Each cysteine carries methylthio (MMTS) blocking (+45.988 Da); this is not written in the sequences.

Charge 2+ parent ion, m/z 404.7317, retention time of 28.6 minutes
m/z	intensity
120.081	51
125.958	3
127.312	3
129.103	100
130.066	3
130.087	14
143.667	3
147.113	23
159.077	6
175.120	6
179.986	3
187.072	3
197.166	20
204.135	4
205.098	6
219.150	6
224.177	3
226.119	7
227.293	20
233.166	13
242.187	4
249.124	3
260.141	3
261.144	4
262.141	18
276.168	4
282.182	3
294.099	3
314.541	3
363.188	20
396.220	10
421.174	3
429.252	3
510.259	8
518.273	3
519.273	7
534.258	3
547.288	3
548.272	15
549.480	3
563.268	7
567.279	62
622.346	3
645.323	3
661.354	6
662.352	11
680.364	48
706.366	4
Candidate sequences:
1. KIGFTDK (prob. 99%)
Mods: none
Error: -0.3 ppm
Neutral mass: 807.449 Da
Stretches of unproven order: none
Marked peaks:
m/z 147.113: y1
m/z 262.141: y2
m/z 363.188: y3
m/z 510.259: y4
m/z 567.279: y5
m/z 680.364: y6
m/z 242.187: b2
m/z 662.352: b6
m/z 129.103: y1-H2O
m/z 130.087: y1-NH3
m/z 224.177: b2-H2O
m/z 282.182: b3-NH3
m/z 429.252: b4-NH3
m/z 645.323: b6-NH3
m/z 396.220: prec-NH3 2+
m/z 205.098: int GF
m/z 249.124: int FT
m/z 421.174: int GFTD
m/z 120.081: imm. F

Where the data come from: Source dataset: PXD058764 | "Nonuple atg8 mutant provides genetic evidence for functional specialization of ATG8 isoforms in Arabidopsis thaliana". Organism(s): Arabidopsis thaliana. Conditions of this sample: strain: Col-0; material: seedlings, 7-day-old; extract: streptavidin pull-down of biotinylated proteins, on-bead trypsin digest. Digestion enzyme: trypsin. Spectra from Orbitrap Exploris 480, fragmentation method HCD.